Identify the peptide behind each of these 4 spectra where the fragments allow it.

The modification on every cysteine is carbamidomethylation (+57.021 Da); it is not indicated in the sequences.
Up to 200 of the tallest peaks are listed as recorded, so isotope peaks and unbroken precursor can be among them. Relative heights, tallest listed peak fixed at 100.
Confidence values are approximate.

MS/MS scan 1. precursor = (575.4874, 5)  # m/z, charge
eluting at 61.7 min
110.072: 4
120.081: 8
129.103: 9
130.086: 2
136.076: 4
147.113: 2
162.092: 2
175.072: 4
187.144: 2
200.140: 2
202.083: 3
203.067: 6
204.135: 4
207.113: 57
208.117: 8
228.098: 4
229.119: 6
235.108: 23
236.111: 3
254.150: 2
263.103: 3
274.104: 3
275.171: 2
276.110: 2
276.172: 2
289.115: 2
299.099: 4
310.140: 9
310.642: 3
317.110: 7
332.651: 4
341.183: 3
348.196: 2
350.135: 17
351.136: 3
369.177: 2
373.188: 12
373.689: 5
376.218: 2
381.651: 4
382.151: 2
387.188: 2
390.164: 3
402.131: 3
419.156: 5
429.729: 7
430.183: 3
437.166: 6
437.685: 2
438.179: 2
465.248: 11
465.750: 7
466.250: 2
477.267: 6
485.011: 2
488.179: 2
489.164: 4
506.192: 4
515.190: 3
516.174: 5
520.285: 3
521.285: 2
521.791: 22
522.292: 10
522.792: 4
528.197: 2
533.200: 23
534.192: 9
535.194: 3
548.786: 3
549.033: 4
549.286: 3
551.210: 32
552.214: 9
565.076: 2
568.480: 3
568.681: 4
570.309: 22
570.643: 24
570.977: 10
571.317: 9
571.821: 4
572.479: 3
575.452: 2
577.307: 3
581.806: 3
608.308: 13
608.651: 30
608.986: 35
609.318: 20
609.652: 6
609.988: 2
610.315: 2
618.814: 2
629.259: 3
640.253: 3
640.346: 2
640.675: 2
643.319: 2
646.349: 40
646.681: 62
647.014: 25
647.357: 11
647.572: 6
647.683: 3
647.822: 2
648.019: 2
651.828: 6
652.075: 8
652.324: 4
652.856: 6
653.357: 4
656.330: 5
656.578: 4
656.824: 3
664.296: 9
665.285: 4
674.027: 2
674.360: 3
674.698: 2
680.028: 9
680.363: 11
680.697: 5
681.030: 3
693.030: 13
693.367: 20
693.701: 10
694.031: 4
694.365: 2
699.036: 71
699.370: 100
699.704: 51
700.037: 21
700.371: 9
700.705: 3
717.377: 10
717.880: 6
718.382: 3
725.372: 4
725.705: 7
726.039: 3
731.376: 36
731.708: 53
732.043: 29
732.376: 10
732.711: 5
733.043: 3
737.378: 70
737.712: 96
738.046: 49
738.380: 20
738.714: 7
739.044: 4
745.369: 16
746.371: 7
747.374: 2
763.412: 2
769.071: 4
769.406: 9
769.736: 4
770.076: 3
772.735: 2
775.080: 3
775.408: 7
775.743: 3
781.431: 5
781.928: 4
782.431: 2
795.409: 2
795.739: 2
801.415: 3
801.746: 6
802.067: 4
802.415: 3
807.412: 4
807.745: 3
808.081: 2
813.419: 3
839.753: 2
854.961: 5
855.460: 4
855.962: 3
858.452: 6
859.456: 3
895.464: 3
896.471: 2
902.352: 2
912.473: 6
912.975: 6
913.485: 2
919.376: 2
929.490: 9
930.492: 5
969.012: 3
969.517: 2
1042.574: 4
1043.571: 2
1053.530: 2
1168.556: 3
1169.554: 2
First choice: SFDSNLDGTLDFKEYVIALHMTTAGK [99%]
Annotation: 110.072 -> imm. H | 120.081 -> imm. F | 129.103 -> y1-H2O | 130.086 -> y1-NH3 | 136.076 -> imm. Y | 147.113 -> y1 | 175.072 -> int(DS-CO) | 202.083 -> int(SN) | 203.067 -> int(DS) | 204.135 -> y2 | 207.113 -> a2 | 208.117 -> a2+i | 229.119 -> int(LD) | 235.108 -> b2 | 236.111 -> b2+i | 263.103 -> int(FD) | 274.104 -> int(DGT) | 275.171 -> y3 | 276.172 -> int(FK) | 299.099 -> int(DSN-H2O) | 317.110 -> int(DSN) | 348.196 -> y10³⁺ | 350.135 -> b3 | 351.136 -> b3+i | 373.188 -> y7²⁺ | 373.689 -> y7²⁺+i | 376.218 -> y4 | 387.188 -> int(LDGT) | 419.156 -> b4-H2O | 429.729 -> y8²⁺ | 437.166 -> b4 | 465.248 -> y9²⁺ | 465.750 -> y9²⁺+i | 466.250 -> y9²⁺+2i | 477.267 -> y5 | 521.791 -> y10²⁺ | 522.292 -> y10²⁺+i | 522.792 -> y10²⁺+2i | 533.200 -> b5-H2O | 551.210 -> b5 | 552.214 -> b5+i | 570.309 -> y15³⁺ | 570.643 -> y15³⁺+i | 570.977 -> y15³⁺+2i | 571.317 -> y15³⁺+3i | 608.308 -> y6 | 608.651 -> y16³⁺ | 608.986 -> y16³⁺+i | 609.318 -> y16³⁺+2i | 609.652 -> y16³⁺+3i | 646.349 -> y17³⁺ | 646.681 -> y17³⁺+i | 647.014 -> y17³⁺+2i | 652.856 -> y12²⁺ | 653.357 -> y12²⁺+i | 664.296 -> b6 | 680.028 -> y18³⁺ | 680.363 -> y18³⁺+i | 680.697 -> y18³⁺+2i | 681.030 -> y18³⁺+3i | 699.036 -> y19³⁺ | 699.370 -> y19³⁺+i | 699.704 -> y19³⁺+2i | 700.037 -> y19³⁺+3i | 717.377 -> y13²⁺ | 717.880 -> y13²⁺+i | 718.382 -> y13²⁺+2i | 737.378 -> y20³⁺ | 737.712 -> y20³⁺+i | 738.046 -> y20³⁺+2i | 738.380 -> y20³⁺+3i | 745.369 -> y7 | 746.371 -> y7+i | 747.374 -> y7+2i | 775.080 -> y21³⁺ | 775.408 -> y21³⁺+i | 775.743 -> y21³⁺+2i | 781.431 -> y14²⁺ | 781.928 -> y14²⁺+i | 782.431 -> y14²⁺+2i | 854.961 -> y15²⁺ | 855.460 -> y15²⁺+i | 855.962 -> y15²⁺+2i | 858.452 -> y8 | 859.456 -> y8+i | 912.473 -> y16²⁺ | 912.975 -> y16²⁺+i | 913.485 -> y16²⁺+2i | 919.376 -> b9-H2O | 929.490 -> y9 | 930.492 -> y9+i | 969.012 -> y17²⁺ | 969.517 -> y17²⁺+i | 1042.574 -> y10 | 1043.571 -> y10+i

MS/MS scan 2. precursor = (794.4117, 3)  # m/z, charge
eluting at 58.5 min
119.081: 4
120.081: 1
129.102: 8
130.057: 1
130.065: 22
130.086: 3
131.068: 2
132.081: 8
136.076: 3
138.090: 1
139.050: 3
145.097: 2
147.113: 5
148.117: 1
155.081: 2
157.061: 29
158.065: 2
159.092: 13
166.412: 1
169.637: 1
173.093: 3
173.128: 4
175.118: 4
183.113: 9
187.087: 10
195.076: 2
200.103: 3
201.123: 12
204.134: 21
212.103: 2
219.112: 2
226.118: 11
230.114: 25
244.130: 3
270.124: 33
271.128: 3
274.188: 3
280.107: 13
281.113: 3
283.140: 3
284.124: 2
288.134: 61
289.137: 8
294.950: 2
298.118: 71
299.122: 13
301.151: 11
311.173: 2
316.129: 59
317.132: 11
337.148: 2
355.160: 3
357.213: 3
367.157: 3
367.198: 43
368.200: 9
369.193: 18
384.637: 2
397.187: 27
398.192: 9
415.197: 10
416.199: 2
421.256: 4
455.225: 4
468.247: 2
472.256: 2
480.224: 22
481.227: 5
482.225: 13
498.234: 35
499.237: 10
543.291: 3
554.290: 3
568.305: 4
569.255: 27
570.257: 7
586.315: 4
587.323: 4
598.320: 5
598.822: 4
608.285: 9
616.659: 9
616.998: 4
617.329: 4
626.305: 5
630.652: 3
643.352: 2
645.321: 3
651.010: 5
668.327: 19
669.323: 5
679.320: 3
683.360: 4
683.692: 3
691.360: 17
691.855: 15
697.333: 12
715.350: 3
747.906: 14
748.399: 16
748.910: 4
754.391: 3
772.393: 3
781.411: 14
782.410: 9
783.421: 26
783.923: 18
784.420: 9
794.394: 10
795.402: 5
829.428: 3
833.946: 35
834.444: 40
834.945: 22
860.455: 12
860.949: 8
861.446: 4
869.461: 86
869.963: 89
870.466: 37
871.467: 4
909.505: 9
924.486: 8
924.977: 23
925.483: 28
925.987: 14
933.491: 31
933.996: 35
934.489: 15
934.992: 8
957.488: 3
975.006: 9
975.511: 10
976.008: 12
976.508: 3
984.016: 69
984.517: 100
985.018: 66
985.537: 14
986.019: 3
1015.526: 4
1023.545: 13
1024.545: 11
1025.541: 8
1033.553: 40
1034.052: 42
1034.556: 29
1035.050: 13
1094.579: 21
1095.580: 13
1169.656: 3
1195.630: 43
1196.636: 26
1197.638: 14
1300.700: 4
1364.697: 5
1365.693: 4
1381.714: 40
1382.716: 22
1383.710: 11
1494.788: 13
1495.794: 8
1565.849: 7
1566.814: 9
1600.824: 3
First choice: EWVTQATALWTANKIVSDYGK [99%]
Annotation: 129.102 -> y1-H2O | 130.086 -> y1-NH3 | 136.076 -> imm. Y | 145.097 -> int(AT-CO) | 147.113 -> y1 | 148.117 -> y1+i | 155.081 -> int(AT-H2O) | 159.092 -> imm. W | 173.093 -> int(AT) | 173.128 -> int(VT-CO) | 183.113 -> int(VT-H2O) | 200.103 -> int(QA) | 201.123 -> int(VT) | 204.134 -> y2 | 212.103 -> int(TQ-H2O) | 226.118 -> int(ATA-H2O) | 230.114 -> int(TQ) | 244.130 -> int(ATA) | 283.140 -> int(TQA-H2O) | 288.134 -> a2 | 289.137 -> a2+i | 298.118 -> b2-H2O | 299.122 -> b2-H2O+i | 301.151 -> int(TQA) | 316.129 -> b2 | 317.132 -> b2+i | 357.213 -> int(ATAL) | 367.198 -> y3 | 368.200 -> y3+i | 397.187 -> b3-H2O | 398.192 -> b3-H2O+i | 415.197 -> b3 | 416.199 -> b3+i | 472.256 -> int(TALW) | 482.225 -> y4 | 498.234 -> b4-H2O | 499.237 -> b4-H2O+i | 569.255 -> y5 | 570.257 -> y5+i | 598.320 -> y11²⁺ | 598.822 -> y11²⁺+i | 668.327 -> y6 | 691.360 -> y12²⁺ | 697.333 -> b6-H2O | 715.350 -> b6 | 747.906 -> y13²⁺ | 781.411 -> y7 | 782.410 -> y7+i | 783.421 -> y14²⁺ | 783.923 -> y14²⁺+i | 784.420 -> y14²⁺+2i | 833.946 -> y15²⁺ | 834.444 -> y15²⁺+i | 834.945 -> y15²⁺+2i | 860.455 -> y16-H2O²⁺ | 860.949 -> y16-H2O²⁺+i | 861.446 -> y16-H2O²⁺+2i | 869.461 -> y16²⁺ | 869.963 -> y16²⁺+i | 870.466 -> y16²⁺+2i | 909.505 -> y8 | 924.486 -> y17-H2O²⁺ | 924.977 -> y17-NH3²⁺ | 925.483 -> y17-NH3²⁺+i | 925.987 -> y17-NH3²⁺+2i | 933.491 -> y17²⁺ | 933.996 -> y17²⁺+i | 934.489 -> y17²⁺+2i | 934.992 -> y17²⁺+3i | 975.006 -> y18-H2O²⁺ | 975.511 -> y18-H2O²⁺+i | 976.008 -> y18-H2O²⁺+2i | 976.508 -> y18-H2O²⁺+3i | 984.016 -> y18²⁺ | 984.517 -> y18²⁺+i | 985.018 -> y18²⁺+2i | 1023.545 -> y9 | 1024.545 -> y9+i | 1025.541 -> y9+2i | 1033.553 -> y19²⁺ | 1034.052 -> y19²⁺+i | 1034.556 -> y19²⁺+2i | 1035.050 -> y19²⁺+3i | 1094.579 -> y10 | 1095.580 -> y10+i | 1195.630 -> y11 | 1196.636 -> y11+i | 1197.638 -> y11+2i | 1364.697 -> y12-NH3 | 1365.693 -> y12-NH3+i | 1381.714 -> y12 | 1382.716 -> y12+i | 1383.710 -> y12+2i | 1494.788 -> y13 | 1495.794 -> y13+i | 1565.849 -> y14 | 1600.824 -> b14

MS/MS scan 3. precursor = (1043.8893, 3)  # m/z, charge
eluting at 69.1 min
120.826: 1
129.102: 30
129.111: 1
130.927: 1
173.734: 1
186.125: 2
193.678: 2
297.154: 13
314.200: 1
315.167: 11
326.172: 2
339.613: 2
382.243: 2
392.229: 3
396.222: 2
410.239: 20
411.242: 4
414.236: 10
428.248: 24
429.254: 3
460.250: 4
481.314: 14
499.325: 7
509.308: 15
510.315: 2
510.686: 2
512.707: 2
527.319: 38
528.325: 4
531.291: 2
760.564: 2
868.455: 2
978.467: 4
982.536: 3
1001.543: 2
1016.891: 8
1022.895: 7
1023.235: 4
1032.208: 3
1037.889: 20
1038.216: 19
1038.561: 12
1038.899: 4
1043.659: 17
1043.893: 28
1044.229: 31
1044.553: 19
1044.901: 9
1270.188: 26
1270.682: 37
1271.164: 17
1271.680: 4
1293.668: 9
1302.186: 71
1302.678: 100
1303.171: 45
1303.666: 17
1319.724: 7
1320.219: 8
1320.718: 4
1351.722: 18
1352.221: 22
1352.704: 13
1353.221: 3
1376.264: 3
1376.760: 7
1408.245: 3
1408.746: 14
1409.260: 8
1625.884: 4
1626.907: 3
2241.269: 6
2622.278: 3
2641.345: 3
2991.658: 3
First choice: EGKIVPVEITISLLKREMDQTM(ox)AANAQK [60%]
Annotation: 129.102 -> y1-H2O | 186.125 -> int(GK) | 297.154 -> b3-H2O | 315.167 -> b3 | 326.172 -> int(PVE) | 410.239 -> b4-H2O | 411.242 -> b4-H2O+i | 428.248 -> b4 | 429.254 -> b4+i | 460.250 -> y4 | 499.325 -> a5 | 509.308 -> b5-H2O | 510.315 -> b5-H2O+i | 527.319 -> b5 | 528.325 -> b5+i | 531.291 -> y5 | 978.467 -> y9 | 1037.889 -> precursor-H2O³⁺ | 1038.216 -> precursor-H2O³⁺+i | 1043.893 -> precursor³⁺ | 1044.229 -> precursor³⁺+i | 1270.188 -> y23-CH4SO²⁺ | 1270.682 -> y23-CH4SO²⁺+i | 1293.668 -> y23-NH3²⁺ | 1302.186 -> y23²⁺ | 1302.678 -> y23²⁺+i | 1303.171 -> y23²⁺+2i | 1303.666 -> y23²⁺+3i | 1319.724 -> y24-CH4SO²⁺ | 1320.219 -> y24-CH4SO²⁺+i | 1320.718 -> y24-CH4SO²⁺+2i | 1351.722 -> y24²⁺ | 1352.221 -> y24²⁺+i | 1376.264 -> y25-CH4SO²⁺ | 1376.760 -> y25-CH4SO²⁺+i | 1408.245 -> y25²⁺

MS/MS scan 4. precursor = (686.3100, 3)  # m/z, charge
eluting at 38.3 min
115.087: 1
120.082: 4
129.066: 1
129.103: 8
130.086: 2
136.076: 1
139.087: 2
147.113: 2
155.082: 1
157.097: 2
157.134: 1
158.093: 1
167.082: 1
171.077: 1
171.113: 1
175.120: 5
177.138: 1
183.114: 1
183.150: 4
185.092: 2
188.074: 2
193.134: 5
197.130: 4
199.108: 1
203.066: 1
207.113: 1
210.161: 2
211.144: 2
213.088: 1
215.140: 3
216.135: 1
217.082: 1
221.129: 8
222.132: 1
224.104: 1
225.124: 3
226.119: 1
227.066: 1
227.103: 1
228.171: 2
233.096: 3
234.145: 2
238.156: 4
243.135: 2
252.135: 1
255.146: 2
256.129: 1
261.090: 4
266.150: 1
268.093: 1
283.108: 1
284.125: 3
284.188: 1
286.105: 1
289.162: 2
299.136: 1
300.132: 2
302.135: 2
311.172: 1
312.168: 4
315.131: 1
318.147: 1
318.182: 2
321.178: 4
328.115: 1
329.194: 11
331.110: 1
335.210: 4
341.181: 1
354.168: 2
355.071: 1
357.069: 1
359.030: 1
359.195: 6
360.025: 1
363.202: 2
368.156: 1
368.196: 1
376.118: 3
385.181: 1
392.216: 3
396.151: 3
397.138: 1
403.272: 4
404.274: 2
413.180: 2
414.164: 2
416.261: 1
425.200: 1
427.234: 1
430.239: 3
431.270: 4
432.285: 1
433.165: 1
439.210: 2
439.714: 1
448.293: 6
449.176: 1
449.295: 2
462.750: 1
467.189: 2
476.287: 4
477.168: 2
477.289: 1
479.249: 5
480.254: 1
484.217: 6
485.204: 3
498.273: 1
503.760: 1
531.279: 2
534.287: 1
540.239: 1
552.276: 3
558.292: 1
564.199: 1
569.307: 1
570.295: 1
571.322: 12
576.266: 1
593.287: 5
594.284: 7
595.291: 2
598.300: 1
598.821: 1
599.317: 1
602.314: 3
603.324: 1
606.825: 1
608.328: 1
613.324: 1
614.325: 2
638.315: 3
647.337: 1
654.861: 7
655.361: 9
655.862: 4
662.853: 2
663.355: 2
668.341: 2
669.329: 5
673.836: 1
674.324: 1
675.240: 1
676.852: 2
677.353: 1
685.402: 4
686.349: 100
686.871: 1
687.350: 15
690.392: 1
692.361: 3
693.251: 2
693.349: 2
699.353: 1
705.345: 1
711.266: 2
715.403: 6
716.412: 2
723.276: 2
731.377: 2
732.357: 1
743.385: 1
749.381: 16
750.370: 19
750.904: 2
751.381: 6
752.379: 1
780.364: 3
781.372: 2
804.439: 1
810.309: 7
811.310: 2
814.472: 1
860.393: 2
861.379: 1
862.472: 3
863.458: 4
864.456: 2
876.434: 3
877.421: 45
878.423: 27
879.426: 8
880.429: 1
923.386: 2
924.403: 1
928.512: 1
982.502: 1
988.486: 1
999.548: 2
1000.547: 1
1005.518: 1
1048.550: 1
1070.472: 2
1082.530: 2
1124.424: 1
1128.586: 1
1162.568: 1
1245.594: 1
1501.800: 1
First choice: MEDTSFPSGGN(deam)AIGVNSASSK [80%] or MEDTSFPSGGNAIGVN(deam)SASSK [15%]
Annotation (top candidate): 120.082 -> imm. F | 129.103 -> y1-H2O | 130.086 -> y1-NH3 | 147.113 -> y1 | 216.135 -> y2-H2O | 233.096 -> a2 | 234.145 -> y2 | 261.090 -> b2 | 321.178 -> y3 | 376.118 -> b3 | 392.216 -> y4 | 477.168 -> b4 | 479.249 -> y5 | 480.254 -> y5+i | 564.199 -> b5 | 576.266 -> y6-NH3 | 593.287 -> y6 | 673.836 -> y15²⁺ | 692.361 -> y7 | 693.251 -> b6-H2O | 711.266 -> b6 | 731.377 -> y8-H2O | 732.357 -> y8-NH3 | 749.381 -> y8 | 862.472 -> y9 | 1124.424 -> b11 | 1162.568 -> y13

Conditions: In terms of species, the sample is from Homo sapiens. Protein digestion was performed with trypsin. MS/MS fragmentation: HCD.